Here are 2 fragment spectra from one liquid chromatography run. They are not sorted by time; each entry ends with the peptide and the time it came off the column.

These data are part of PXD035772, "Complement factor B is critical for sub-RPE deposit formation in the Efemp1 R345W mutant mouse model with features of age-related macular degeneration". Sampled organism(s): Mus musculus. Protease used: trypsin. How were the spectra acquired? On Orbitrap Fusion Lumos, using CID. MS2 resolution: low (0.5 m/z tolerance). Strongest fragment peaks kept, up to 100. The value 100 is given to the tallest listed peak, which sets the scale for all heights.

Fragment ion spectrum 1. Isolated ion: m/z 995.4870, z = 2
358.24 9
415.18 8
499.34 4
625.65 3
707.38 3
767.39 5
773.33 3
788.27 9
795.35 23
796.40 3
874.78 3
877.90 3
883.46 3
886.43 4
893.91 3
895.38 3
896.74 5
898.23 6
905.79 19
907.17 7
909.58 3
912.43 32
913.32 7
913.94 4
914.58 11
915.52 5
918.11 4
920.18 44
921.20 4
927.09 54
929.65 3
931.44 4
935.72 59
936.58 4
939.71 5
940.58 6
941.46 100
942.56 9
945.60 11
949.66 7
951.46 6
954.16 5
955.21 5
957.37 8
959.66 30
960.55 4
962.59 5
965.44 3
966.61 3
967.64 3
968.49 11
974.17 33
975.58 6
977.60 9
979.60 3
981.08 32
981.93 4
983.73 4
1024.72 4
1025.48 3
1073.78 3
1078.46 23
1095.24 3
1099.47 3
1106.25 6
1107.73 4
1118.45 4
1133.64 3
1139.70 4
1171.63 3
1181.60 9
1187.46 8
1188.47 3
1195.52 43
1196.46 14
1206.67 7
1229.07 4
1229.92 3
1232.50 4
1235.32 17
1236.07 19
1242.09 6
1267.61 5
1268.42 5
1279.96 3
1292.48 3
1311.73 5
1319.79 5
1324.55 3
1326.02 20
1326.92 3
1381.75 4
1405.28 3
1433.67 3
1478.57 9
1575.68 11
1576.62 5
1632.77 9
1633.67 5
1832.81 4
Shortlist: {"(+229.16)-QGPPGEPGEPGGSGPMGPR": "near certain"}
Identified fragments: 358.24 (b1); 415.18 (b2); 767.39 (a6); 788.27 (y17^2); 795.35 (b6); 796.40 (b6 iso1); 895.38 (y10-NH3); 912.43 (y10); 913.32 (y10 iso1); 931.44 (b8-H2O); 1078.46 (b9); 1195.52 (y13); 1196.46 (y13 iso1); 1232.50 (b11); 1324.55 (y14); 1433.67 (b14); 1478.57 (y16); 1575.68 (y17); 1576.62 (y17 iso1); 1632.77 (y18); 1633.67 (y18 iso1)
Eluted at 63.0 min

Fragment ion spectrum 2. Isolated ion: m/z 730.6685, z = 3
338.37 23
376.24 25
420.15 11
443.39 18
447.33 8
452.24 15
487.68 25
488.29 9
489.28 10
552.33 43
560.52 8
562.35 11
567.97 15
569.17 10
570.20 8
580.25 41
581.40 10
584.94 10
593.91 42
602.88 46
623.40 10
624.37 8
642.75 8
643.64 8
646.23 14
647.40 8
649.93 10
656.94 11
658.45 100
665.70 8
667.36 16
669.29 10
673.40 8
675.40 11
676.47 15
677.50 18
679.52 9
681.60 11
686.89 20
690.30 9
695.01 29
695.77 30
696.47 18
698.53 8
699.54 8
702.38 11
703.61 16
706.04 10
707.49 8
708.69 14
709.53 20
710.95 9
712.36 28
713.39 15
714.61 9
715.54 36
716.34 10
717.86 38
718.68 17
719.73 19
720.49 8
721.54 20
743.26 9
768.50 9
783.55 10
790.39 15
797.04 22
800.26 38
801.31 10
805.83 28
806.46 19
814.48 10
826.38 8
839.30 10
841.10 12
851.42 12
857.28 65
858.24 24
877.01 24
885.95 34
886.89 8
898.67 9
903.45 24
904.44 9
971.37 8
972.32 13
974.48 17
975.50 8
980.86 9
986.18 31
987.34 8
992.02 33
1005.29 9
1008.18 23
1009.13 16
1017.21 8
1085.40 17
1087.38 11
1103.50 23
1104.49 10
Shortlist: {"(+229.16)-SSLEGSLAETEGGYC(+57.02)C(+57.02)QL": "near certain"}
Identified fragments: 376.24 (a2); 420.15 (y3); 489.28 (a3); 552.33 (b9^2); 580.25 (y4); 581.40 (y4 iso1); 593.91 (b10-H2O^2); 602.88 (b10^2); 646.23 (b4); 658.45 (b11-H2O^2); 667.36 (b11^2); 695.77 (b12^2); 715.54 (b13-H2O^2); 743.26 (y5); 790.39 (b6); 800.26 (y6); 801.31 (y6 iso1); 805.83 (b14^2); 839.30 (y7-H2O); 857.28 (y7); 858.24 (y7 iso1); 885.95 (b15^2); 903.45 (b7); 904.44 (b7 iso1); 974.48 (b8); 975.50 (b8 iso1); 986.18 (y8); 987.34 (y8 iso1); 1087.38 (y9); 1103.50 (b9); 1104.49 (b9 iso1)
Eluted at 159.0 min